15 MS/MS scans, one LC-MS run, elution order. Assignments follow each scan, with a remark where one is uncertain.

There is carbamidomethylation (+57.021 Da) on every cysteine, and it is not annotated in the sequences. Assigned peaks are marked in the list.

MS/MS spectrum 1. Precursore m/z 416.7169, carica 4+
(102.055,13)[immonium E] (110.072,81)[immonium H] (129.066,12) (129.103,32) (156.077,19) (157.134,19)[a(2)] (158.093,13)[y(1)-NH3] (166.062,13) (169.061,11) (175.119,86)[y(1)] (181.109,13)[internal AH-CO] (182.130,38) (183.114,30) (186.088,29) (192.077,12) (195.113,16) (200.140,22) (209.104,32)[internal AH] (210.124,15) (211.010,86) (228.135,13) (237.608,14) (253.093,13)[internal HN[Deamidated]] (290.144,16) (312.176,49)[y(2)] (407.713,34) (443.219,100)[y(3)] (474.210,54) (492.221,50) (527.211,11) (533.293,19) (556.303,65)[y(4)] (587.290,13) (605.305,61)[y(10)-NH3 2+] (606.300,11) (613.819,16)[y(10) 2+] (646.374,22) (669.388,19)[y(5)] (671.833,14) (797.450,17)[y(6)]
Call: LAHN[Deamidated]GDKEQILMHR selected as M+1 [85%]
Modified residues: deamidation on N4
Elemental formula: C70H115N23O22S
Matched intensity: 50%
Bonds covered: 7 of 13

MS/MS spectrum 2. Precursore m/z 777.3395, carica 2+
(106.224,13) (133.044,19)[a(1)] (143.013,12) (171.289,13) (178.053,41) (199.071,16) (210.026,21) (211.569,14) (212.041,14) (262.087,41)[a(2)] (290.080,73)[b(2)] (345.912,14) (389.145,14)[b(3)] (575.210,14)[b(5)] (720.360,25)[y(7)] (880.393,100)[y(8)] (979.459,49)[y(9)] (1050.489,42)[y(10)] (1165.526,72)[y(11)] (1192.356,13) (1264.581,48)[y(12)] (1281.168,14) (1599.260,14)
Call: CEVDAVCATQSGTR [90%]
Modified residues: only the fixed ones
Elemental formula: C59H100N20O25S2
Matched intensity: 71%
Bonds covered: 6 of 13

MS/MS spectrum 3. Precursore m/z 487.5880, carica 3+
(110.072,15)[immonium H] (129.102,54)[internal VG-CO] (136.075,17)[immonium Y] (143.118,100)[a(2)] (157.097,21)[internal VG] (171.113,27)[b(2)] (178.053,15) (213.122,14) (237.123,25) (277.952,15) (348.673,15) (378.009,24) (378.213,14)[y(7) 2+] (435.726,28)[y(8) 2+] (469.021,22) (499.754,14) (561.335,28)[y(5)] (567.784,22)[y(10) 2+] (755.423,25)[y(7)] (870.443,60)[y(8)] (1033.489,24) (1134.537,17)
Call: AVGVTYDGHTALTR [90%]
Modified residues: none
Elemental formula: C63H101N19O21
Matched intensity: 69%
Bonds covered: 5 of 13

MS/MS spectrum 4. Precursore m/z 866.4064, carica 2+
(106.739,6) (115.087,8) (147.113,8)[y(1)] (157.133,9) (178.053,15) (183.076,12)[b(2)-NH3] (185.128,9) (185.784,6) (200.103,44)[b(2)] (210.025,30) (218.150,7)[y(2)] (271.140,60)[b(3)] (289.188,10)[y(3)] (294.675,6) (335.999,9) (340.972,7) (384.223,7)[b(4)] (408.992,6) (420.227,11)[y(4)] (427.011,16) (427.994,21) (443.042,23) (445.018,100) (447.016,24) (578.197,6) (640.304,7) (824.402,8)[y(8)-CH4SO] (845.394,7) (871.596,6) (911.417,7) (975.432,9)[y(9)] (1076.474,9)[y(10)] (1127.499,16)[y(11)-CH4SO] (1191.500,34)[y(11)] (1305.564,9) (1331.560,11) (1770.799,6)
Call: AQALRDTSTM[Oxidation]GYMAAK selected as M+1 [90%]
Modified residues: oxidation on M10
Elemental formula: C71H119N21O25S2
Matched intensity: 40%
Bonds covered: 10 of 15

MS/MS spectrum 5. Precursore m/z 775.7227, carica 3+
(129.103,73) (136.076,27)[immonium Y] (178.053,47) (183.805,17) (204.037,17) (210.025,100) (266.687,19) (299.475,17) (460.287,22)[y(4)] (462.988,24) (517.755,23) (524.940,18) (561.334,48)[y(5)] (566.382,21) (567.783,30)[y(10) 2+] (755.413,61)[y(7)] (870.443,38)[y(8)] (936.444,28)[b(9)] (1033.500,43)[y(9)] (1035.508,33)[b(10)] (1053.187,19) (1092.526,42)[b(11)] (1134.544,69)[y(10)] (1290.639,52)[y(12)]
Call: KYSQGN[Deamidated]VSAVGVTYDGHTALTR [70%] or KYSQ[Deamidated]GNVSAVGVTYDGHTALTR [15%]

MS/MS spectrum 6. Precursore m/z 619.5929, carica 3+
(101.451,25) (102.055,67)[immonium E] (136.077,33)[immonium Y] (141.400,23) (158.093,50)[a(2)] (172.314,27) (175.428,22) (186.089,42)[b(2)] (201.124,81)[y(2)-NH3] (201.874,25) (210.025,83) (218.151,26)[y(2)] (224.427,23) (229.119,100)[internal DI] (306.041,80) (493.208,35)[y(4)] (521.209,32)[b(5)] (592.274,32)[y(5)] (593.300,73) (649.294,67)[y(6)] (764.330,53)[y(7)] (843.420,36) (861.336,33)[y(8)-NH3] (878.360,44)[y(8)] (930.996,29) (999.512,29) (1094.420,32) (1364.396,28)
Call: NAGYDIESENN[Deamidated]GVCDAK [90%]
Modified residues: deamidation on N11
Elemental formula: C74H113N21O33S
Matched intensity: 56%
Bonds covered: 8 of 16

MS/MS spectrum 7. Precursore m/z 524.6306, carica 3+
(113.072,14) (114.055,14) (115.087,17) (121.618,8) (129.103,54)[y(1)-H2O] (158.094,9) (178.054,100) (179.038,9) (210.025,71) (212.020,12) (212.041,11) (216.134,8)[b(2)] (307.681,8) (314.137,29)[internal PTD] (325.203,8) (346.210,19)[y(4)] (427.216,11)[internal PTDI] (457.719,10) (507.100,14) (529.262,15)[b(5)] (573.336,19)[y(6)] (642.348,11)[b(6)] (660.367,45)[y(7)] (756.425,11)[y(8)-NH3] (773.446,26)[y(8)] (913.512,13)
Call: SKPTDIRLSNIGAAK selected as M+1 [60%] or SKPTDIRLSN[Deamidated]IGAAK [30%]

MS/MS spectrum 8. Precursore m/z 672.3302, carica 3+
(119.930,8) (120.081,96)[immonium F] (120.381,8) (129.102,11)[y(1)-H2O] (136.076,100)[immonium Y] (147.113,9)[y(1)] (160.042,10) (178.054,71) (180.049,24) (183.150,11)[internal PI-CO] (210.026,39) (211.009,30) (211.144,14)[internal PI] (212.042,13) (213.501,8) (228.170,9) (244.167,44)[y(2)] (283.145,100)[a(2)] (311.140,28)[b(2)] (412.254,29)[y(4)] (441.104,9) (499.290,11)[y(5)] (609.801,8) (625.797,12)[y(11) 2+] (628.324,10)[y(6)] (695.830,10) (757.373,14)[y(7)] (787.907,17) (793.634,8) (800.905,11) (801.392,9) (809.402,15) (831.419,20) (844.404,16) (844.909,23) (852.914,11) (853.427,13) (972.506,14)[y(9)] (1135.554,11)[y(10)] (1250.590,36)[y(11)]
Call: FYSPIRDYSKEESPAPK selected as M+1 [90%]
Modified residues: none
Elemental formula: C92H136N22O29
Matched intensity: 59%
Bonds covered: 10 of 16

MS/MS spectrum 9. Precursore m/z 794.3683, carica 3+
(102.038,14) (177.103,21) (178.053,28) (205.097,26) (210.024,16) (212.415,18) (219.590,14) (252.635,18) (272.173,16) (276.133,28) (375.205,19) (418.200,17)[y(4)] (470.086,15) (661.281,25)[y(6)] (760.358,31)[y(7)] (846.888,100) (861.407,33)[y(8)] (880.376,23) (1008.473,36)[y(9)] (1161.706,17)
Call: VVDDASEAPGTGSSVFTVNEEGGR selected as M+1 [60%]

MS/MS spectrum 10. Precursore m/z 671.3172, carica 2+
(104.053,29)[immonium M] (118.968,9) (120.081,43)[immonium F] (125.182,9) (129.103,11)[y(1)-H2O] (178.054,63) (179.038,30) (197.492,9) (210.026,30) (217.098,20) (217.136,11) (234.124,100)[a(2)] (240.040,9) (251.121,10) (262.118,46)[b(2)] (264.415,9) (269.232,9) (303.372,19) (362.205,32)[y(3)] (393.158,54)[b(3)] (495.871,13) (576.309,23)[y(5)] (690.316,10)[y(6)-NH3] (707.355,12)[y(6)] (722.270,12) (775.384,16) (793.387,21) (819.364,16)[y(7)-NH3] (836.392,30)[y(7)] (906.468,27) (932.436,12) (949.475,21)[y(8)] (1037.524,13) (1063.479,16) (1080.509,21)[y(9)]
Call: NFMIEMGR[Deamidated]NTK [90%]
Modified residues: citrullination on R8
Elemental formula: C56H92N16O18S2
Matched intensity: 55%
Bonds covered: 6 of 10

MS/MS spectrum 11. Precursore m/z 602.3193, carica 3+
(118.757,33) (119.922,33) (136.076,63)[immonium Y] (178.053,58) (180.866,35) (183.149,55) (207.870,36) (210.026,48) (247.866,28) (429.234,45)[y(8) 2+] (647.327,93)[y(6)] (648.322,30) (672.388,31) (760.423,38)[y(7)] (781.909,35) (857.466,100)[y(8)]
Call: KN[Deamidated]GGQIYSVPIGGMVQR [55%]

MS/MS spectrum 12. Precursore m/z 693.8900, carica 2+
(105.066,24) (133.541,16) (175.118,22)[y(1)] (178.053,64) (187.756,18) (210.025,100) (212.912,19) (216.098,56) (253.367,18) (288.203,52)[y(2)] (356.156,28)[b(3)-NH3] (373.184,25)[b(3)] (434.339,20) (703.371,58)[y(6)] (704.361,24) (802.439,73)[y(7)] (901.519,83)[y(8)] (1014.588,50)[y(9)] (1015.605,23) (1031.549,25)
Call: SQ[Deamidated]RLVVSVNDLR [90%]
Modified residues: deamidation on Q2
Elemental formula: C58H103N19O20
Matched intensity: 49%
Bonds covered: 6 of 11

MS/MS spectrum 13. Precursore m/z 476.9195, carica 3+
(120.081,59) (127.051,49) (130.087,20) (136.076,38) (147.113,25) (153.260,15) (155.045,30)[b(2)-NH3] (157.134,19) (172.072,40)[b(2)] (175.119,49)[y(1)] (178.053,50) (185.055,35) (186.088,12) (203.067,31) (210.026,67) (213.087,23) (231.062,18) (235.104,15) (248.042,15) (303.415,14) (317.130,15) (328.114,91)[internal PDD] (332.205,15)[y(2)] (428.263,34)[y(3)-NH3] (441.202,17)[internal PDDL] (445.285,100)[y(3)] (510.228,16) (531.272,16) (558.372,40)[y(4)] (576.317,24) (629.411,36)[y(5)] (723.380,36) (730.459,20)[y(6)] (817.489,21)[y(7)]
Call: GNPDDLSTAILR[Deamidated]R [90%]
Modified residues: citrullination on R12
Elemental formula: C59H101N19O22
Matched intensity: 45%
Bonds covered: 8 of 12

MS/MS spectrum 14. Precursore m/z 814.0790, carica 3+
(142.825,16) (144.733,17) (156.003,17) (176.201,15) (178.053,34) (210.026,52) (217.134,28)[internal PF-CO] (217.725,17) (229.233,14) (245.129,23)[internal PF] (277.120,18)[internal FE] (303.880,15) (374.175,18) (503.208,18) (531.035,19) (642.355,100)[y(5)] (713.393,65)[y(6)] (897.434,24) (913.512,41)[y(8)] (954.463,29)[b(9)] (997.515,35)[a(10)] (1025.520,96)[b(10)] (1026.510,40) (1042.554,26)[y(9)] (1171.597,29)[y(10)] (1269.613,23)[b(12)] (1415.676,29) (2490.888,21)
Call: RQQQLAGN[Deamidated]GAPFEESLAPLQER [75%]

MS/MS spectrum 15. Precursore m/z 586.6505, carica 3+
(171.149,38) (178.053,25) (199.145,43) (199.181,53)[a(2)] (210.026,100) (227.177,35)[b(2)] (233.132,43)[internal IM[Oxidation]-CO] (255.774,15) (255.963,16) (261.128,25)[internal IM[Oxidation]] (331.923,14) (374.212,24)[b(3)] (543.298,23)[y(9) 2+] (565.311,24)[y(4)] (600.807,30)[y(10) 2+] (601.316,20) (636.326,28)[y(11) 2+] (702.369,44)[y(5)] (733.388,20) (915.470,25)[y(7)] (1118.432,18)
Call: LIM[Oxidation]LAN[Deamidated]GLNVHYINR [90%]
Modified residues: oxidation on M3 and deamidation on N6
Elemental formula: C78H128N22O22S
Matched intensity: 54%
Bonds covered: 8 of 14

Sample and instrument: Digest: trypsin. Instrument = Q Exactive; fragmentation = HCD.